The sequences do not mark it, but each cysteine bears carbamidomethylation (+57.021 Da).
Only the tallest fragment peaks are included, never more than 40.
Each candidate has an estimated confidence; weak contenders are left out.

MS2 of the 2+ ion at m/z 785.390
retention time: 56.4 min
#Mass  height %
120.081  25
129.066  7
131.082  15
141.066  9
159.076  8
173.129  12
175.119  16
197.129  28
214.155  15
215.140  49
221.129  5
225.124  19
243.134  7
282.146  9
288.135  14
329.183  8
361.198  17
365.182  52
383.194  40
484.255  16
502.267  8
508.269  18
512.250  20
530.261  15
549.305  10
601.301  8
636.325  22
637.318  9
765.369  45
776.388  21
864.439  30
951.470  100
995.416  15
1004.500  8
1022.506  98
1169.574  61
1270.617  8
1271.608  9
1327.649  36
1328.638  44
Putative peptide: Q(+0.98)IGTFASVEQFWR
How sure: 99%
Close rivals: none close
Molecular formula: C73H104N18O21 | Share of listed intensity explained: 72% | Bond coverage: 11 of 12 | Protein match: Eukaryotic translation initiation factor 4E type 2 (EIF4E2, O60573) | Precursor neutral mass: 1568.765 Da
Annotated peaks:
mz,ion
175.119,y_1 +R
361.198,y_2 +W
508.269,y_3 +F
636.325,y_4 +Q
765.369,y_5 +E
864.439,y_6 +V
951.470,y_7 +S
1022.506,y_8 +A
1169.574,y_9 +F
1270.617,y_10 +T
1327.649,y_11 +G
243.134,b_2 +Q(+0.98)I
1004.500,y_8-18
225.124,b_2-18
282.146,b_3-18
383.194,b_4-18
530.261,b_5-18
601.301,b_6-18
215.140,a_2
776.388,precursor-18^2+
131.082,internal GT-28
141.066,internal GT-18
159.076,internal GT
120.081,immonium F

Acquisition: Derived from Homo sapiens. For digestion, trypsin was used. For these spectra the fragmentation method was HCD.